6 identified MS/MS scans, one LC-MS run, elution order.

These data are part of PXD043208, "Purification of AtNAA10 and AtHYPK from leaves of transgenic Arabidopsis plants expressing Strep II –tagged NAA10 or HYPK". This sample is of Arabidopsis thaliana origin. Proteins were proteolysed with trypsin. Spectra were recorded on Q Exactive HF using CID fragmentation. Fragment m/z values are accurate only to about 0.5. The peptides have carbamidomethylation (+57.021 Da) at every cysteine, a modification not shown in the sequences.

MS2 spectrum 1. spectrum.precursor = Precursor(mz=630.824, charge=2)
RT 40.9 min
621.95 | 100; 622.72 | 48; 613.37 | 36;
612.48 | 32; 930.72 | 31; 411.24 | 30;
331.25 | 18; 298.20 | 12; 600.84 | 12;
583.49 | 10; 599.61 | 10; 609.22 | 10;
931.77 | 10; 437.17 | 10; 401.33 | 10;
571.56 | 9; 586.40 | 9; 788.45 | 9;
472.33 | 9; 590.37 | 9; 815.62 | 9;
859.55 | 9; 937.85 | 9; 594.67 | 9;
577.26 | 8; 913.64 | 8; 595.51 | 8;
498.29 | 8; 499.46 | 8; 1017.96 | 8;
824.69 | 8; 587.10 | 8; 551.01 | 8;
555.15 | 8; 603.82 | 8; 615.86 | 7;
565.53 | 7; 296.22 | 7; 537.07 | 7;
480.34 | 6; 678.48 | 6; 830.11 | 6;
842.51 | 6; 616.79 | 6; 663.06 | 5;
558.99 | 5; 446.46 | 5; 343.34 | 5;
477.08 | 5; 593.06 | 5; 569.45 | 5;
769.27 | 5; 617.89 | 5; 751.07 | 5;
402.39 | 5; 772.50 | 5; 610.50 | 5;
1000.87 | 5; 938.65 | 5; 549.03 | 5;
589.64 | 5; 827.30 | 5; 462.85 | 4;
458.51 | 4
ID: CYLKLHDSPK
Conf.: 0.99
Calculated mass: 1259.6332 Da
Interpreted peaks: 621.95: parent-H2O++, 930.72: b7, 331.25: y3, 583.49: y5, 931.77: b7 iso1, 437.17: b3, 815.62: b6, 937.85: y8, 913.64: b7-NH3, 824.69: y7, 551.01: y9++, 296.22: a2, 446.46: y4

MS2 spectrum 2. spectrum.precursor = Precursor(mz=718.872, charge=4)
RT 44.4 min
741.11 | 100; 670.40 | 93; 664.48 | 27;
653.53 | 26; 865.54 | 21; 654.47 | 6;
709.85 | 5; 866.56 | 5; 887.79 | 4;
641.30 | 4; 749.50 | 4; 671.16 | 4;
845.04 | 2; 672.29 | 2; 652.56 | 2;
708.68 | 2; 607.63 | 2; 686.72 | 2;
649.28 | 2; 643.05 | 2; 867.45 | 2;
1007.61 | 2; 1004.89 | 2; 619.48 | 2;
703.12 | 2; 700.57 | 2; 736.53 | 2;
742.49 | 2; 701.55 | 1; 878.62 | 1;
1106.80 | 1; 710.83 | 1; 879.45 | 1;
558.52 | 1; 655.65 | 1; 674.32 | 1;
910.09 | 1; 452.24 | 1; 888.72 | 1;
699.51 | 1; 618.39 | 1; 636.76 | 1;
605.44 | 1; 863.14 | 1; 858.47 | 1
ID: NVKPVDPDPHGQKLIQVEEPM[+15.9949]AEASK
Conf.: 0.90
Calculated mass: 2871.4437 Da
Interpreted peaks: 741.11: y20+++, 670.40: y18+++, 664.48: y18-H2O+++ or y18-NH3+++, 653.53: b6, 865.54: b8, 654.47: b6 iso1, 866.56: b8 iso1, 887.79: y16++, 749.50: y7, 652.56: y6

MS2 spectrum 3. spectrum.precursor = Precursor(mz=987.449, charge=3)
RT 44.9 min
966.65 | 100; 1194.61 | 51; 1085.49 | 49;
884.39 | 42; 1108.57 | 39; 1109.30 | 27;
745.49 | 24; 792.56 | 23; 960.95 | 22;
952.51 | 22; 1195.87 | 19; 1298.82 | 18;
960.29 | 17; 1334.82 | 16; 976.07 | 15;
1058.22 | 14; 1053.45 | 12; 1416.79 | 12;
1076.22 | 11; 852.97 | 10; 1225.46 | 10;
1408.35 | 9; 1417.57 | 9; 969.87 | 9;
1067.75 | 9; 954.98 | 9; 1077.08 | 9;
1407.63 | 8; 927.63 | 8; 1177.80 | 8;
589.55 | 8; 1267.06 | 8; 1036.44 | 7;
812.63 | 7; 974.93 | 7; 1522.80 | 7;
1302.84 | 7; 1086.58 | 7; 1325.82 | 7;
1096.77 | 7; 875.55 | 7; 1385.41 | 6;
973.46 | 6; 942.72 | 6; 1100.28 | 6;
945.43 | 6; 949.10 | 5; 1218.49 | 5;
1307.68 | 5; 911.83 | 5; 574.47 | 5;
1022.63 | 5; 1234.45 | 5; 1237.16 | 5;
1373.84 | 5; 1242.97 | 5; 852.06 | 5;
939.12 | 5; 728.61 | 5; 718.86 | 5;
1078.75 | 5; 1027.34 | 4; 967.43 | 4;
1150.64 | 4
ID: KSNENGDTPNHPM[+15.9949]GQTELSDGQLEAFK
Conf.: 0.98
Calculated mass: 2959.3254 Da
Interpreted peaks: 1194.61: b11 or y22++, 884.39: y16++, 1108.57: y20++, 745.49: b7, 792.56: y7, 952.51: y17++, 1298.82: b24++, 1058.22: y19++, 1416.79: y26++, 1076.22: b20-H2O++, 1407.63: b26++ or y26-H2O++, 927.63: b17++, 1177.80: b22++, 812.63: b15++, 1522.80: y14

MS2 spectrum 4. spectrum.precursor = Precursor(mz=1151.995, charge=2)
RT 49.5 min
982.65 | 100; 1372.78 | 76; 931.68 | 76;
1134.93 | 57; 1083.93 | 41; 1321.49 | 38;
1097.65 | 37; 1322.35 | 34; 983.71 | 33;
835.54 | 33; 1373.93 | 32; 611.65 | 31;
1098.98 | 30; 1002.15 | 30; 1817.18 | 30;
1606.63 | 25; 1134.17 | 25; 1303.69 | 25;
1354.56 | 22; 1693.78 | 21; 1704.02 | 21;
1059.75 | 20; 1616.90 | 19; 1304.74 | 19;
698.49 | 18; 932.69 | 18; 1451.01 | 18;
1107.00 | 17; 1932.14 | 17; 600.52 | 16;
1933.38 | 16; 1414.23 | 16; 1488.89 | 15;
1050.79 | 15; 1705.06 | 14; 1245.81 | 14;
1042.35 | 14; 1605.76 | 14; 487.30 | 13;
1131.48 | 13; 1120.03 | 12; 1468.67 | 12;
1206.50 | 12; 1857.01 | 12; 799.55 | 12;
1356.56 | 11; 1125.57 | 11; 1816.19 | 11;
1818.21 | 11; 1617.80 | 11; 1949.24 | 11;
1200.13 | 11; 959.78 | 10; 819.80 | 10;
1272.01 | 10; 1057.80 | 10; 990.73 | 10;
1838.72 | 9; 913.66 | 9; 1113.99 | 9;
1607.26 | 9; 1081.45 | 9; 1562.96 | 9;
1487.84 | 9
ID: HYADISEDQFDFHSYCLR
Conf.: 0.99
Calculated mass: 2301.9749 Da
Interpreted peaks: 982.65: y7, 1372.78: y10, 931.68: b8, 1083.93: y17++, 1321.49: b11, 1097.65: y8, 1322.35: b11 iso1, 983.71: y7 iso1, 835.54: y6, 1373.93: y10 iso1, 611.65: y4, 1002.15: y16++, 1817.18: y14, 1303.69: b11-H2O, 1704.02: y13, 1059.75: b9, 1616.90: y12, 698.49: y5, 932.69: b8 iso1, 1932.14: y15, 600.52: b5, 1705.06: y13 iso1, 1605.76: b13, 487.30: b4, 1468.67: b12, 1206.50: b10, 1818.21: y14 iso1, 1617.80: y12 iso1, 913.66: b8-H2O, 1487.84: y11

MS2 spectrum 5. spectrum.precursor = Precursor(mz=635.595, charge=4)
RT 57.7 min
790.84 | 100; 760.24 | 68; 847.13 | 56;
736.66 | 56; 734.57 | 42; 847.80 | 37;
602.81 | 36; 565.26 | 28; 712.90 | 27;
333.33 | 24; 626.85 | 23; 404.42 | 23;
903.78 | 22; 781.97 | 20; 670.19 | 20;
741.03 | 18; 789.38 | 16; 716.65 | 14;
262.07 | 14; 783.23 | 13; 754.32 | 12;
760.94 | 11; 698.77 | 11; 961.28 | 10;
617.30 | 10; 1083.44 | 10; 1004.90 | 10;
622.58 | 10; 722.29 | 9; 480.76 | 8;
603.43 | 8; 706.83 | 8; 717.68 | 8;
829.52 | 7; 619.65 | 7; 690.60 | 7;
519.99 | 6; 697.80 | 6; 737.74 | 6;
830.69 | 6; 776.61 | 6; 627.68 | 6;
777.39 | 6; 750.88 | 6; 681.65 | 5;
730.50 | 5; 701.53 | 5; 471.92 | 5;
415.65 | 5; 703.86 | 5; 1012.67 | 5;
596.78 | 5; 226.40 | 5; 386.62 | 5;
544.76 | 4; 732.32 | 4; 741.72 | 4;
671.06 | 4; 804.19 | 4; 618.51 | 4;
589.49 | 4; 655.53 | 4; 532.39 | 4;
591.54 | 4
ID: LKDCIAVHTLLDTVLLDSQAASR
Conf.: 0.99
Calculated mass: 2538.3476 Da
Interpreted peaks: 790.84: b14++, 760.24: b21+++, 847.13: b15++, 736.66: b20+++, 734.57: y7, 602.81: b16+++, 565.26: b15+++, 712.90: b19+++, 333.33: y3, 404.42: y4, 903.78: b16++, 741.03: b13++, 789.38: b22+++, 262.07: y2, 961.28: b17++, 1083.44: y20-H2O++, 1004.90: b18++, 829.52: y8-H2O, 619.65: y6, 690.60: b12++, 519.99: b9++, 701.53: b6, 532.39: y5

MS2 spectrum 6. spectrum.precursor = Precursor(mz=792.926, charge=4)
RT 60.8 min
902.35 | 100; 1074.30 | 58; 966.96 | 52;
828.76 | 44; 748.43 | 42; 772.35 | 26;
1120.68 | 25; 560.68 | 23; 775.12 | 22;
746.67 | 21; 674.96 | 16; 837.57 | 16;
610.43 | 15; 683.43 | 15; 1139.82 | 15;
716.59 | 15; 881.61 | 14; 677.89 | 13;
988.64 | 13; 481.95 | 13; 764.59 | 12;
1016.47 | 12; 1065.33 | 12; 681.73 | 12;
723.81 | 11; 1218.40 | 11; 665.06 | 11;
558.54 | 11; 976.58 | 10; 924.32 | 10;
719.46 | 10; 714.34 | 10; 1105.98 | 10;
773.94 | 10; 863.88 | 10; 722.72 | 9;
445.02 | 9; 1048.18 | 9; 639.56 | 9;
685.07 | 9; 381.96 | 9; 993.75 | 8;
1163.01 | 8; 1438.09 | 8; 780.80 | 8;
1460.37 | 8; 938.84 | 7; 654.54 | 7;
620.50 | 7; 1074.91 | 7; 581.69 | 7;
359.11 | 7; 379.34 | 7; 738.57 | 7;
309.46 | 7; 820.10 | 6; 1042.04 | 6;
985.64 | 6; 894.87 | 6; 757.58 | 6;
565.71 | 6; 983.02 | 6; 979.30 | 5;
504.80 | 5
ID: ELASVKINPADVEFIVNELEIEKNVAER
Conf.: 0.90
Calculated mass: 3167.6714 Da
Interpreted peaks: 902.35: y15++, 966.96: y16++, 828.76: y14++, 748.43: b14-H2O++, 772.35: y20+++ or y13++, 1120.68: b11-H2O, 837.57: b8-H2O, 610.43: b6-H2O or b12-H2O++, 716.59: y6, 677.89: y17+++, 1016.47: y17++, 1218.40: b22-H2O++, 1105.98: b20++, 863.88: b16++, 722.72: y12++, 1163.01: b21++, 1042.04: b19++, 757.58: b14++